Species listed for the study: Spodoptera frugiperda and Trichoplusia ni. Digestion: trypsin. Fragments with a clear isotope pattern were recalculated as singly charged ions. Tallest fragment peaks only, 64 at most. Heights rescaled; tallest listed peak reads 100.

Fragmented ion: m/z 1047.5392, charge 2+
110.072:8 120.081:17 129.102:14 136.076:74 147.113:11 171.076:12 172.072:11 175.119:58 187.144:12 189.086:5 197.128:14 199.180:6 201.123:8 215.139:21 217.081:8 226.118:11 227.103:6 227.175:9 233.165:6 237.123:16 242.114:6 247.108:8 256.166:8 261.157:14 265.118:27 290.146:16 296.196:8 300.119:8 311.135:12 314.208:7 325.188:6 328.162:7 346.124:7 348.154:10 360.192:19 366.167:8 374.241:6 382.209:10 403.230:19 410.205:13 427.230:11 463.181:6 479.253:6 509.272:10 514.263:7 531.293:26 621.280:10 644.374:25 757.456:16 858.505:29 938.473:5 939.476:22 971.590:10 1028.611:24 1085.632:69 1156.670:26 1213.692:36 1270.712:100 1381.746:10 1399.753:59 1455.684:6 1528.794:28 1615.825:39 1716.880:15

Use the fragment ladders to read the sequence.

A neutral mass of 2093.064 Da follows from the precursor at m/z 1047.5392 with charge 2+.

The y series goes from the C-terminus, and its starting value is water plus a proton (19.018):
y1 175.119: +156.101 = R
y2 290.146: +115.027 = D
y3 403.230: +113.084 = L/I
y4 531.293: +128.063 = Q
y5 644.374: +113.081 = L/I
y6 757.456: +113.082 = L/I
y7 858.505: +101.049 = T
y8 971.590: +113.085 = L/I
y9 1028.611: +57.021 = G
y10 1085.632: +57.021 = G
y11 1156.670: +71.038 = A
y12 1213.692: +57.022 = G
y13 1270.712: +57.020 = G
y14 1399.753: +129.041 = E
y15 1528.794: +129.041 = E
y16 1615.825: +87.031 = S
y17 1716.880: +101.055 = T
Remaining mass between the last y ion and MH+: 377.19 = a stretch of undetermined residues

b series (read from the N-terminus; start 1.007, a proton):
b2 215.139: +214.132 = a gap that could be L/I + T
b4 479.253: +264.114 = a gap that could be T + Y

Given the precursor mass, the b ion at 215.139 and the y ion at 1716.880 break bonds that are 163.06 apart: Y

What the steps support is (214.132 Da)YTSEEGGAGGLTLLQLDR; they leave the rest open. Any L could be I.

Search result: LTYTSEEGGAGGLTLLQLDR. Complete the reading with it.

LT accounts for the 214.132 gap (calc. 214.132).
Calculated mass 2093.064 Da; observed 2093.064 Da.

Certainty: firm, 99%
Peak assignments:
175.119,y1
290.146,y2
403.230,y3
531.293,y4
644.374,y5
757.456,y6
858.505,y7
971.590,y8
1028.611,y9
1085.632,y10
1156.670,y11
1213.692,y12
1270.712,y13
1399.753,y14
1528.794,y15
1615.825,y16
1716.880,y17
215.139,b2
479.253,b4
514.263,y4-NH3
1381.746,y14-H2O
197.128,b2-H2O
360.192,b3-H2O
187.144,a2
171.076,int TS-H2O
189.086,int TS
199.180,int LL-CO
217.081,int SE
227.175,int LL
237.123,int TY-CO
247.108,int TY-H2O
265.118,int TY
346.124,int SEE
348.154,int TYT-H2O
366.167,int TYT
136.076,Y immonium